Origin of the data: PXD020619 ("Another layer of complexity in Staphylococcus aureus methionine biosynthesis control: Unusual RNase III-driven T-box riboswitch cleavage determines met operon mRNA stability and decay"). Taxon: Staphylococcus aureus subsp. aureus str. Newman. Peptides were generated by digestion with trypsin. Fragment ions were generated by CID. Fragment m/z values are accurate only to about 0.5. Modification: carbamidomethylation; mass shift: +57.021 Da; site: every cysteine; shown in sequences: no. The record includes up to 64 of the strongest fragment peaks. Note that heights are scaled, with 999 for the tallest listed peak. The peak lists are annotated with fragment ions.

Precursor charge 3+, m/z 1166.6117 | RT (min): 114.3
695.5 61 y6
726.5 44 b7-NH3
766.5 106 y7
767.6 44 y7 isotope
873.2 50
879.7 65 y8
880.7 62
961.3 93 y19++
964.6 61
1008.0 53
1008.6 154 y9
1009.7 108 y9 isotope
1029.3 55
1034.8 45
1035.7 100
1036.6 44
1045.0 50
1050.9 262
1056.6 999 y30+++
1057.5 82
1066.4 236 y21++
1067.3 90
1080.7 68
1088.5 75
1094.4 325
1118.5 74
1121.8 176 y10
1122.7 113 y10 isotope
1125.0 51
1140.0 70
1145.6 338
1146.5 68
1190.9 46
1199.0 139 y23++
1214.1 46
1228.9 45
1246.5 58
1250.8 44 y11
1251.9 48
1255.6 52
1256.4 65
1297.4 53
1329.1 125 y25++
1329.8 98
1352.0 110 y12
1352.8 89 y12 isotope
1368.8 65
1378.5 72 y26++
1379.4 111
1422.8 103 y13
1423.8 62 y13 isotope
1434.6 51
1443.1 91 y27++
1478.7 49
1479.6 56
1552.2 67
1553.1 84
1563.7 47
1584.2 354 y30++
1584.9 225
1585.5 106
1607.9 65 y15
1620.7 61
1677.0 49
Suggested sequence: FALPNAEVM[+15.9949]IHQPLGGAQGQATEIEIAANHILK
Conf.: near certain, 99%
Competing matches: none close
Mods: oxidation on M9; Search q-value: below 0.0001; Protein: ATP-dependent Clp protease proteolytic subunit (clpP, A6QF76); Residues: 113-145; Stretches of unproven order: F1-L3, P4-A6, M9-I10, H11-Q12, P13-L14, G15-Q18, G19-Q20, A28-K33